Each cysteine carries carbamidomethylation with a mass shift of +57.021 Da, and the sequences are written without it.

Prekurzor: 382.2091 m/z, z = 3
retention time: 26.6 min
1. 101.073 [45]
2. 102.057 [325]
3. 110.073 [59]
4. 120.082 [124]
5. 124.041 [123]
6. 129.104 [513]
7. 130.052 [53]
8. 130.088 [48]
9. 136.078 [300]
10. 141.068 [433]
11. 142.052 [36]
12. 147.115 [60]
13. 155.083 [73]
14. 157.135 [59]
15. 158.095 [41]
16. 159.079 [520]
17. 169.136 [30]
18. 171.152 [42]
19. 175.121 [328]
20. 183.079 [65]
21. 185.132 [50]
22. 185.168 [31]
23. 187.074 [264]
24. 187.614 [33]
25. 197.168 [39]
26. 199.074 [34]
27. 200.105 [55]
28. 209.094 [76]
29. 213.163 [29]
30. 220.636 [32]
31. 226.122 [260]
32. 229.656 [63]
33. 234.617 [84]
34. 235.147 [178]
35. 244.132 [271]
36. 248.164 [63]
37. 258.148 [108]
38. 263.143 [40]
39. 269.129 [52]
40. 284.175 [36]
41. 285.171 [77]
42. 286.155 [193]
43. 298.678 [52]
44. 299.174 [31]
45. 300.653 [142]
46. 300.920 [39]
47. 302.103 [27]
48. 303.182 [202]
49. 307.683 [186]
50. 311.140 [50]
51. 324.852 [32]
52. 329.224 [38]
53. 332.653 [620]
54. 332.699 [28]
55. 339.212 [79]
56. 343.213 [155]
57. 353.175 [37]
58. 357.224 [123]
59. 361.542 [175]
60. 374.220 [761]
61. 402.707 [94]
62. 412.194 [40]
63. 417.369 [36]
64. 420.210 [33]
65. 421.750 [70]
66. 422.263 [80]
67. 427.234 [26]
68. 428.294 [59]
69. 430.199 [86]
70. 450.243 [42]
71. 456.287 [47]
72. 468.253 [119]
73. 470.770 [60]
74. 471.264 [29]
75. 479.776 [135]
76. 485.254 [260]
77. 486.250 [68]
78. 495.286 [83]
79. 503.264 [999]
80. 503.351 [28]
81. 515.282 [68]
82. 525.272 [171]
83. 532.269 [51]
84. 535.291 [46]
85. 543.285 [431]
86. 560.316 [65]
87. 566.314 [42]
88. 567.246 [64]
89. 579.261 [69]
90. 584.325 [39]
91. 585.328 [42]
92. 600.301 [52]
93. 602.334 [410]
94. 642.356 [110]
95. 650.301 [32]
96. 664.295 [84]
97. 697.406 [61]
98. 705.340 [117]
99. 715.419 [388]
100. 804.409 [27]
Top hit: GEDKLVEAQR
Probability correct: 99%
Mods: none; Chemical formula: C47H81N15O18; Matched intensity: 51%; Bonds covered: 8 of 9; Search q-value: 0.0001; Protein: UvrABC system protein B (uvrB, A0AAW9JXL0); Protein's organism: Carnobacterium maltaromaticum; Precursor neutral mass: 1143.605 Da
Assignments:
m/z 101.073: immonium Q
m/z 102.057: immonium E
m/z 158.095: y1-NH3
m/z 159.079: a2
m/z 175.121: y1
m/z 185.168: internal LV-CO
m/z 187.074: b2
m/z 187.614: y3++
m/z 200.105: internal AQ
m/z 213.163: internal LV
m/z 244.132: internal DK
m/z 263.143: b5-H2O++
m/z 285.171: y2-H2O
m/z 286.155: y2-NH3
m/z 302.103: b3
m/z 303.182: y2
m/z 374.220: y3
m/z 422.263: y7++
m/z 430.199: b4
m/z 456.287: internal DKLV
m/z 470.770: y8-H2O++
m/z 471.264: y8-NH3++
m/z 479.776: y8++
m/z 485.254: y4-H2O
m/z 503.264: y4
m/z 525.272: b5-H2O
m/z 535.291: y9-H2O++
m/z 543.285: b5
m/z 584.325: y5-H2O
m/z 602.334: y5
m/z 642.356: b6
m/z 697.406: y6-H2O
m/z 715.419: y6

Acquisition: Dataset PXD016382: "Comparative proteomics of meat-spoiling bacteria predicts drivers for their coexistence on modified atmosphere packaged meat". Experimental condition: material: bacterial cells; medium: meat simulation medium; time: exponential growth phase. Enzyme used for proteolysis: trypsin. Data were collected with HCD fragmentation on Q Exactive HF-X.